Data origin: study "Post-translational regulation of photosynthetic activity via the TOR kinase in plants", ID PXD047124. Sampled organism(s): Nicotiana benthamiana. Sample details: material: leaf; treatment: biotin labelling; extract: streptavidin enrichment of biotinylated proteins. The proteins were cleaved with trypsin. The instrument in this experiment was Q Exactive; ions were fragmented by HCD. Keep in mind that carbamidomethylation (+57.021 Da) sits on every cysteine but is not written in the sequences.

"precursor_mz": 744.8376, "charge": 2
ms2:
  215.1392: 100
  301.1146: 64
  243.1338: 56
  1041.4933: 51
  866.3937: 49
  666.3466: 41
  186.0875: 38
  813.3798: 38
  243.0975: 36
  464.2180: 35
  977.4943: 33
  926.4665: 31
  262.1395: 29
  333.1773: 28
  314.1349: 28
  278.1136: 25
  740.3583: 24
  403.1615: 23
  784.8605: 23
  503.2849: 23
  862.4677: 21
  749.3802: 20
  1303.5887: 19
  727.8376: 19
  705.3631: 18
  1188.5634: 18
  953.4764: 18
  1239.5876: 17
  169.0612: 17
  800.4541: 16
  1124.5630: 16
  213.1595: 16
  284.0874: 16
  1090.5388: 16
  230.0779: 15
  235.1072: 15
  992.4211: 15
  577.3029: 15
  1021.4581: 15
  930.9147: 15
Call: ANDFDLM(ox)YEQVK, 99%
Chemical formula: C65H97N15O23S; Calculated monoisotopic mass: 1487.6602 Da; Share of listed intensity explained: 42%
Ions assigned:
b2-NH3	169.0612
b2	186.0875
b3-NH3	284.0874
b3	301.1146
y4	503.2849
y5	666.3466
y6-CH4SO	749.3802
y6	813.3798
y7-CH4SO	862.4677
y7	926.4665
y8-CH4SO	977.4943
y8	1041.4933
y9-CH4SO	1124.5630
y9	1188.5634
y10-CH4SO	1239.5876
y10	1303.5887